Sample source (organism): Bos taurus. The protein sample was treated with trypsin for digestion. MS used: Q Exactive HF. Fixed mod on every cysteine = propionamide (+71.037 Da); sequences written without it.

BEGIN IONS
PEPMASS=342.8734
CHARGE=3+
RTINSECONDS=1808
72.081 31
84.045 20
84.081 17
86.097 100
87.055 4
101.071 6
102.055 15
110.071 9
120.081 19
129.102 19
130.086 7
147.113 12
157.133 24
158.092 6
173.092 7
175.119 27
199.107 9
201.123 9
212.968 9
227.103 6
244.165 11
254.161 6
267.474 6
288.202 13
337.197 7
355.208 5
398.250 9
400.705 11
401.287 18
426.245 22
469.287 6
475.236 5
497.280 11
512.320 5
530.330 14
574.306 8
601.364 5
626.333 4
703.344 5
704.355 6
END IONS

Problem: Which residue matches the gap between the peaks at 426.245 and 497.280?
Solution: Difference 71.035, in line with alanine (A) (residue mass 71.037).

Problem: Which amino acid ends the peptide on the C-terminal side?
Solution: That is arginine (R).

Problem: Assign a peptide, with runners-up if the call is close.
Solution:
1) RPTAAELLR | secure

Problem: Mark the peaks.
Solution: 84.05: immonium E-H2O | 86.10: immonium L/I | 102.06: immonium E | 158.09: y1-NH3 | 173.09: TA internal | 175.12: y1 | 199.11: PT internal | 254.16: b2 | 288.20: y2 | 337.20: prec-NH3^3+ | 355.21: b3 | 398.25: a4 | 401.29: y3 | 426.25: b4 | 469.29: a5 | 497.28: b5 | 512.32: y4-H2O | 530.33: y4 | 601.36: y5